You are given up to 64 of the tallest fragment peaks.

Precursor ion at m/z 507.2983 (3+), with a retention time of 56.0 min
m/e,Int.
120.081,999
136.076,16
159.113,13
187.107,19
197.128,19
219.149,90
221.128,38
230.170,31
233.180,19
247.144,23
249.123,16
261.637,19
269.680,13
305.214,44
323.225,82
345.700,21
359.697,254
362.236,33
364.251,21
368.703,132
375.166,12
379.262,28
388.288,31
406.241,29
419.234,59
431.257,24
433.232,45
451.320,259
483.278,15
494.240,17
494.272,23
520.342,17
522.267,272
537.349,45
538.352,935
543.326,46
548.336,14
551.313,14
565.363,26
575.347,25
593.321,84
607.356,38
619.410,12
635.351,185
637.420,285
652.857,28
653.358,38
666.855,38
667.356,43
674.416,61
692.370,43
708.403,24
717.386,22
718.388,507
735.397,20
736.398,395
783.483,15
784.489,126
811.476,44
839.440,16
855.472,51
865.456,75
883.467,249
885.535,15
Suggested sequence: [TMTpro]-GC[Carbamidomethyl]LTFVSK[TMTpro] (confidence 0.99)
Molecular formula: C56[13C]14H116N12[15N]4O18S | Theoretical neutral mass: 1518.8725 Da | Share of listed intensity explained: 76% | Protein's organism: Mus musculus | Order not fixed by the main ion series: none
Annotated peaks: 120.081 (imm. F) | 538.352 (y(2)) | 718.388 (b(4)-H2O) | 736.398 (b(4)) | 637.420 (y(3)) | 522.267 (b(2)) | 451.320 (y(1)) | 883.467 (b(5)) | 635.351 (b(3)) | 784.489 (y(4)) | 219.149 (internal FV-CO) | 865.456 (b(5)-H2O) | 855.472 (a(5)) | 305.214 (intact tag) | 607.356 (a(3)) | 221.128 (internal TF-CO) | 362.236 (b(1)) | 708.403 (a(4)) | 247.144 (internal FV) | 494.272 (a(2)) | 187.107 (internal VS) | 520.342 (y(2)-H2O) | 249.123 (internal TF) | 885.535 (y(5)) | 269.680 (y(2)²⁺) | 159.113 (internal VS-CO) | 619.410 (y(3)-H2O)

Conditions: The biological source of the sample is Mus musculus. Conditions of this sample: extract: streptavidin-enriched biotinylated proteins; fraction: fraction 10. Proteolysis: trypsin. Frag. method: HCD.